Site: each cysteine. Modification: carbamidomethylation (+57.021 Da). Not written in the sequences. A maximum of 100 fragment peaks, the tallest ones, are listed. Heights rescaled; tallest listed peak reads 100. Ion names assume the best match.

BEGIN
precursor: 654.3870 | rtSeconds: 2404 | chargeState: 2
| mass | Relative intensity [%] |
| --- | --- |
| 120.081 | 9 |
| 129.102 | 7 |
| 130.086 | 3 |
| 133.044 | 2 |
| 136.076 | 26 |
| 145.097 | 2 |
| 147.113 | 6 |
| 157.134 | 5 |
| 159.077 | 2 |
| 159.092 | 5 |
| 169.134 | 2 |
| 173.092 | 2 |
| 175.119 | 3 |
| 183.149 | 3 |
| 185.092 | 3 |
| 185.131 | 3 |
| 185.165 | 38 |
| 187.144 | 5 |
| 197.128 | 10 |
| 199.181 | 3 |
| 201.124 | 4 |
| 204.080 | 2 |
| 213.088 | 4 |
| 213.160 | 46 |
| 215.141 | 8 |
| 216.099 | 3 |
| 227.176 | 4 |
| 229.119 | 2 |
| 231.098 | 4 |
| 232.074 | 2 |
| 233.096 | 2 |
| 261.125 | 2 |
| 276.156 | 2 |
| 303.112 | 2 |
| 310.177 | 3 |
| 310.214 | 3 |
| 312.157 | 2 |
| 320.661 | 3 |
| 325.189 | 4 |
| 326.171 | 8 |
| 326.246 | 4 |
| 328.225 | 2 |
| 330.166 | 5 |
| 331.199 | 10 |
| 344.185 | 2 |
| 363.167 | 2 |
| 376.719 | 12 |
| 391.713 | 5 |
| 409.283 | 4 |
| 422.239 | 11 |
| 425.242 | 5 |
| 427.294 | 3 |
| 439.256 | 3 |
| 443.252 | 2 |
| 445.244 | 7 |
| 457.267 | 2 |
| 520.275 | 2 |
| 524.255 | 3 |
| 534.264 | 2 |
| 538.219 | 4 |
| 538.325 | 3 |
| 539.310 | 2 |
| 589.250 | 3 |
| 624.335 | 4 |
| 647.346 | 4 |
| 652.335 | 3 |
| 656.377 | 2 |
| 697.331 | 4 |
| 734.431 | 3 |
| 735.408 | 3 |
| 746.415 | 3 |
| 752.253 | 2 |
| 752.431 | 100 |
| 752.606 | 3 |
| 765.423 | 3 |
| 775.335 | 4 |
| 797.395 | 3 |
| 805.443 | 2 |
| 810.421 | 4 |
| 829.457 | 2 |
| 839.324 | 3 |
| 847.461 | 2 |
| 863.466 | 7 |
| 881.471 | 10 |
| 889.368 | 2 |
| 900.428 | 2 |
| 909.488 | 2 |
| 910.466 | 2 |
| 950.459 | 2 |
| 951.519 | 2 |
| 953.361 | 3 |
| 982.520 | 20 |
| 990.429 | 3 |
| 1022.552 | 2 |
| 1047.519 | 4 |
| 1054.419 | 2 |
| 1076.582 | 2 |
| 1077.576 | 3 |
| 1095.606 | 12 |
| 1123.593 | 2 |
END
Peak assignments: 129.102 y1-H2O, 130.086 y1-NH3, 147.113 y1, 185.092 internal-PS, 185.165 a2, 187.144 internal-LT-CO, 197.128 internal-LT-H2O, 199.181 internal-LL-CO, 213.088 internal-TE-H2O, 213.160 b2, 215.141 internal-LT, 227.176 internal-LL, 231.098 internal-TE, 310.214 internal-LLT-H2O, 325.189 internal-PLN, 326.171 internal-LTE-H2O, 326.246 b3, 328.225 internal-LLT, 331.199 y3, 344.185 internal-LTE, 376.719 y7²⁺, 409.283 b4-H2O, 422.239 internal-PPLN, 427.294 b4, 445.244 y4, 457.267 internal-LLTE, 538.325 b5-H2O, 735.408 y7-NH3, 752.431 y7, 863.466 y8-H2O, 881.471 y8, 982.520 y9, 1095.606 y10
ID: VLLTEPPLNPSK
How sure: very high
Modified residues: none | Calculated mass: 1306.7497 Da | Precursor error: +7.5 ppm | Explained intensity: 63% | Neutral mass: 1306.759 Da | Residues the ladder does not order: V1-L2, P6-L8, P10-S11

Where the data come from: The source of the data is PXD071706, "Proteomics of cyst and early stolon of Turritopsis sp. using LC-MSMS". Recorded for this sample: organism: Turritopsis sp; material: cyst; treatment: mechanical injury. The peptides come from proteins digested with trypsin. The peptide ions were fragmented by HCD; the mass spectrometer was LTQ Orbitrap.